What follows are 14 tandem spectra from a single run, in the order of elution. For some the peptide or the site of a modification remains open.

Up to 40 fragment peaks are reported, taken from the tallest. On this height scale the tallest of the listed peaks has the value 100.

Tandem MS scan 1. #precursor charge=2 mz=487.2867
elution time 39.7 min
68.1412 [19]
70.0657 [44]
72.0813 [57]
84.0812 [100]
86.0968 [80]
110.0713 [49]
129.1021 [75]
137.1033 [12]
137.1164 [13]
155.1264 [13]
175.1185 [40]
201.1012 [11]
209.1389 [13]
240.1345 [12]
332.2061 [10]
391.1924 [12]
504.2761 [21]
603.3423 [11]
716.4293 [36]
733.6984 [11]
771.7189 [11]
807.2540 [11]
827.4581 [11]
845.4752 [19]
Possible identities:
1) KELVLSER (firm, 99%)
Modified residues: none | Bonds covered: 6 of 7 | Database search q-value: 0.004 | Protein: S1 motif domain-containing protein (CHLRE_03g148950v5, A8J2S3) | Position in protein: 155-162 | Precursor neutral mass: 972.559 Da | Order not fixed by the main ion series: S6-E7
Peak labels:
  84.0812 K-17 immonium
  86.0968 L/I immonium
  72.0813 V immonium
  175.1185 y1
  716.4293 y6
  504.2761 y4
  845.4752 y7
  240.1345 b2-18
  391.1924 y3
  603.3423 y5
  827.4581 y7-18

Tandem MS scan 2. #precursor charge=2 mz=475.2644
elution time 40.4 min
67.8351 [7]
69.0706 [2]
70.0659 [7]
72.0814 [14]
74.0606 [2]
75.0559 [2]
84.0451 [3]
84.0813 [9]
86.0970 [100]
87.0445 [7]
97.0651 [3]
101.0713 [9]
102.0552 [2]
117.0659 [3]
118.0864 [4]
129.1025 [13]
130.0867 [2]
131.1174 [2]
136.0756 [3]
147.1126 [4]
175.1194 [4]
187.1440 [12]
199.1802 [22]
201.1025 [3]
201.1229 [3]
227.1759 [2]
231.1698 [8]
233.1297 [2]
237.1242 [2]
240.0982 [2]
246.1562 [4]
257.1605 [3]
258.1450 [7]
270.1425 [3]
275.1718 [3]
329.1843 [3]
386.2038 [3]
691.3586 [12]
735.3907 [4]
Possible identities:
1) TVGALHHSK (speculative, 35%)
2) anything else (fair, 65%)
Precursor neutral mass: 948.514 Da
Peak labels:
  86.0970 L/I immonium
  72.0814 V immonium
  129.1025 y1-18
  84.0813 K-17 immonium
  258.1450 b3
  147.1126 y1
  329.1843 b4
  201.1229 b2
  74.0606 a1
  130.0867 y1-17

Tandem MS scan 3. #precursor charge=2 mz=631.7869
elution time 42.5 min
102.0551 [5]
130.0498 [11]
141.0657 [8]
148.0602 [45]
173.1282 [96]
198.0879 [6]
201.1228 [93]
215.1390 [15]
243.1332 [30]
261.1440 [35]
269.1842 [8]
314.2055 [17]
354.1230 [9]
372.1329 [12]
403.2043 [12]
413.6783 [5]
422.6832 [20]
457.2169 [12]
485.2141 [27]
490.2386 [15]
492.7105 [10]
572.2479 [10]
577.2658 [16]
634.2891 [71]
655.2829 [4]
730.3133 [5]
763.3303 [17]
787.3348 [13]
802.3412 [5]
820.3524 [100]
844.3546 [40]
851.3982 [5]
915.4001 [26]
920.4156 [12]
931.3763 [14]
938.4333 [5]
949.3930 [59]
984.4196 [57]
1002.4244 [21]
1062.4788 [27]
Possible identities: unidentified
Precursor neutral mass: 1261.559 Da

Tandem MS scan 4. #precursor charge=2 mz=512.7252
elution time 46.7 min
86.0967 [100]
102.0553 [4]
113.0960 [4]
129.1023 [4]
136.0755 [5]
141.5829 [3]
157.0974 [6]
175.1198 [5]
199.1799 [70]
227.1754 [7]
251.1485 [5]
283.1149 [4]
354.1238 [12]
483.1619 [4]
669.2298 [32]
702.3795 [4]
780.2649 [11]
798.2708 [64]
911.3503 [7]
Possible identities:
1) LLDMC[Carbamidomethyl]C[Carbamidomethyl]GR (speculative, 25%)
2) anything else (fair, 75%)
Precursor neutral mass: 1023.436 Da
Peak labels:
  86.0967 L/I immonium
  199.1799 a2
  798.2708 y6
  780.2649 y6-18
  911.3503 y7
  227.1754 b2
  175.1198 y1

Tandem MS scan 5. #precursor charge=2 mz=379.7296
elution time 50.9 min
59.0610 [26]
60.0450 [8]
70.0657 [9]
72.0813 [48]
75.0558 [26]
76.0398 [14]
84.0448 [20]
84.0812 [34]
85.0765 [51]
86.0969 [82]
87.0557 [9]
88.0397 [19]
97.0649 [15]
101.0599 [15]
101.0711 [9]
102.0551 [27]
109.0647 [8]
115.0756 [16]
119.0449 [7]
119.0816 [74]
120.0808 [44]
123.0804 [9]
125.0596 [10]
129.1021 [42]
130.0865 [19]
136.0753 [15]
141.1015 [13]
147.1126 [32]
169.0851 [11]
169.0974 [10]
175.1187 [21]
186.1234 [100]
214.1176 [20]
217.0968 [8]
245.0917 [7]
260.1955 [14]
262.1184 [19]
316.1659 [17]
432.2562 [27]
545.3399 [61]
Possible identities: unassigned
Precursor neutral mass: 757.445 Da

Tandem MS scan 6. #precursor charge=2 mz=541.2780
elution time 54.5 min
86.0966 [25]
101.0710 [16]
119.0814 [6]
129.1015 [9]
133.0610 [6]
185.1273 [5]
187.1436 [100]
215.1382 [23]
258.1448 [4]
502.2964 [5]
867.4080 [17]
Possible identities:
1) LTC[Carbamidomethyl]RQFEK (speculative, 25%)
2) anything else (fair, 75%)
Precursor neutral mass: 1080.541 Da
Peak labels:
  187.1436 a2
  86.0966 L/I immonium
  215.1382 b2
  867.4080 y6
  101.0710 Q immonium
  129.1015 y1-18
  258.1448 y2-18

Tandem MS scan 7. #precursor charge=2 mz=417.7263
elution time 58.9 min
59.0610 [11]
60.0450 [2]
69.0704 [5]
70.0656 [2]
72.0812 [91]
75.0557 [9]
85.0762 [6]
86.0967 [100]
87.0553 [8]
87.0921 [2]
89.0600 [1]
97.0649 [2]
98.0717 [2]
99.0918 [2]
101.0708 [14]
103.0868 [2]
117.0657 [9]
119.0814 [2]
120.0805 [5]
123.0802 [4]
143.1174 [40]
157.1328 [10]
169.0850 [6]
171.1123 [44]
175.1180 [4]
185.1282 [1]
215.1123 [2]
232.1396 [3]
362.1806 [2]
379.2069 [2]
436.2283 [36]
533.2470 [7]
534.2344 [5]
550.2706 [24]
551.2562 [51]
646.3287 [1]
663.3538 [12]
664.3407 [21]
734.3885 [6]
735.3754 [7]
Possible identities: unassigned
Precursor neutral mass: 833.438 Da

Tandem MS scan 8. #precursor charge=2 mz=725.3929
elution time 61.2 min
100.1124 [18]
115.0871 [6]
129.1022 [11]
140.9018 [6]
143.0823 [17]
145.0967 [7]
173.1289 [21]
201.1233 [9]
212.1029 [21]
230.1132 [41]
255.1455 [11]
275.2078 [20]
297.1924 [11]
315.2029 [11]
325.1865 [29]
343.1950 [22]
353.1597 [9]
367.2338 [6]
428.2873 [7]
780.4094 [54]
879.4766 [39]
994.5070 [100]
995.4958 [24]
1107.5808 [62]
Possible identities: no peptide assigned
Precursor neutral mass: 1448.771 Da

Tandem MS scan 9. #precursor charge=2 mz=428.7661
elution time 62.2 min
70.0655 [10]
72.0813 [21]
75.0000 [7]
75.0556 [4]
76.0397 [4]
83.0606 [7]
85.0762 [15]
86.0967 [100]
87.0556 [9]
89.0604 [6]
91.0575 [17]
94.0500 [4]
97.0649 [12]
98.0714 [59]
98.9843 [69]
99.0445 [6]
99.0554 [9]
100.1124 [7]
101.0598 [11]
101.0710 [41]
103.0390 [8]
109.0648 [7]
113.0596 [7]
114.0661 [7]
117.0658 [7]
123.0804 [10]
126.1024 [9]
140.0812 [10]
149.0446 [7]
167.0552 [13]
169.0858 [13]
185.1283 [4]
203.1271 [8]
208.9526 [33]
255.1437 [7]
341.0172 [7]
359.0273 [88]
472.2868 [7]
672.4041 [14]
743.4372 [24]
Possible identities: no reliable match
Precursor neutral mass: 855.518 Da

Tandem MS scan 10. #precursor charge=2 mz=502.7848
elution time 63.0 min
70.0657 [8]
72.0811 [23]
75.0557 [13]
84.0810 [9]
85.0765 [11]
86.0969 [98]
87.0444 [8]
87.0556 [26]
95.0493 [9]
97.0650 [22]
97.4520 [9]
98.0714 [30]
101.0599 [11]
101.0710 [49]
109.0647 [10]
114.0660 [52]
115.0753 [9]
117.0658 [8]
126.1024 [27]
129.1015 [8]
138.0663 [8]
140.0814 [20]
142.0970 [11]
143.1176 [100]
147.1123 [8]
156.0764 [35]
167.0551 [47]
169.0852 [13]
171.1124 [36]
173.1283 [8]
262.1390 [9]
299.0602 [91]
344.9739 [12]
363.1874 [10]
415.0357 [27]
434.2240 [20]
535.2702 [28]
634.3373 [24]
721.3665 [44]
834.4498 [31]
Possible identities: no reliable match
Precursor neutral mass: 1003.555 Da

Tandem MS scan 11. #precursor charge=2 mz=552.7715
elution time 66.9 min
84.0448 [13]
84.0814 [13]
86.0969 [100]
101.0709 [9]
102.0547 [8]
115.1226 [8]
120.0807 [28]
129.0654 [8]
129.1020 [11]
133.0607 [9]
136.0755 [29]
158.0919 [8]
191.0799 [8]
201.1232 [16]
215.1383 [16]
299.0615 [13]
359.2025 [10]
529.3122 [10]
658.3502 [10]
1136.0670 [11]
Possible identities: none found
Precursor neutral mass: 1103.528 Da

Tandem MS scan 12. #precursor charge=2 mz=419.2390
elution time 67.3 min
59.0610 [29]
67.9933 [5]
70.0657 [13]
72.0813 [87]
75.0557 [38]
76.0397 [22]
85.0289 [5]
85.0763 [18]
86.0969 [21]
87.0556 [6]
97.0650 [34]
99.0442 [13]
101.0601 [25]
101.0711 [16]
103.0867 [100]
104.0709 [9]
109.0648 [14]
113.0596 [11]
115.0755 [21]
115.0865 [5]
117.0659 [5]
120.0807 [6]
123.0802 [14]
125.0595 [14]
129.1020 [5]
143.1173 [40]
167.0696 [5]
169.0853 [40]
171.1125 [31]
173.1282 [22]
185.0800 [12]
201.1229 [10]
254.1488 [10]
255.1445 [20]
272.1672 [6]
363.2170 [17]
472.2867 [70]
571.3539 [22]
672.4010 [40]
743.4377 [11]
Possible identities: unknown
Precursor neutral mass: 836.463 Da

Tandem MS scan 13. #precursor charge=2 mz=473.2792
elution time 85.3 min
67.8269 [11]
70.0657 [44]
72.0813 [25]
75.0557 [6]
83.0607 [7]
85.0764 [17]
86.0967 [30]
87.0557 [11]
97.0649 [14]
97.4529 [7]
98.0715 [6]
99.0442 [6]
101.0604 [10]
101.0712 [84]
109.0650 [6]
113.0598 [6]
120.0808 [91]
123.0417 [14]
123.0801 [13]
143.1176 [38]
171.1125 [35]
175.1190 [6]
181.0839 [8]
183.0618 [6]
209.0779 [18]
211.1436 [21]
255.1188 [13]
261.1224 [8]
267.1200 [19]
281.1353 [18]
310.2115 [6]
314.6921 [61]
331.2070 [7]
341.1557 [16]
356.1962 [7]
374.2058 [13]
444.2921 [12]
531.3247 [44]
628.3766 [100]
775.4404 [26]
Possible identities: not identified
Precursor neutral mass: 944.544 Da

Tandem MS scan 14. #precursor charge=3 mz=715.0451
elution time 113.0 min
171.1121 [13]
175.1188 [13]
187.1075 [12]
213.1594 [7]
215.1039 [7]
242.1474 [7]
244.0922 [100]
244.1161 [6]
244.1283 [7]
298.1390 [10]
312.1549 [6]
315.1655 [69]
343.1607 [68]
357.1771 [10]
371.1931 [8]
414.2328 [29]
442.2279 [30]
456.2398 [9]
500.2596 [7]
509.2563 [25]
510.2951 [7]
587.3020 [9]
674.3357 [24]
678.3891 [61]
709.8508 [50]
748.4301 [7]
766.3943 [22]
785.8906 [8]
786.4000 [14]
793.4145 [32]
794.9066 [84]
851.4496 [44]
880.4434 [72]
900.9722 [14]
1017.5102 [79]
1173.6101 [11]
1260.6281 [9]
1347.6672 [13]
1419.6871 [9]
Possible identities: not identified
Precursor neutral mass: 2142.113 Da

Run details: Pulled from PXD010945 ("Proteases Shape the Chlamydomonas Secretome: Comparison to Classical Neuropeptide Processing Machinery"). The sample was obtained from Chlamydomonas reinhardtii. The proteins underwent trypsin digestion. Instrument: Orbitrap Fusion.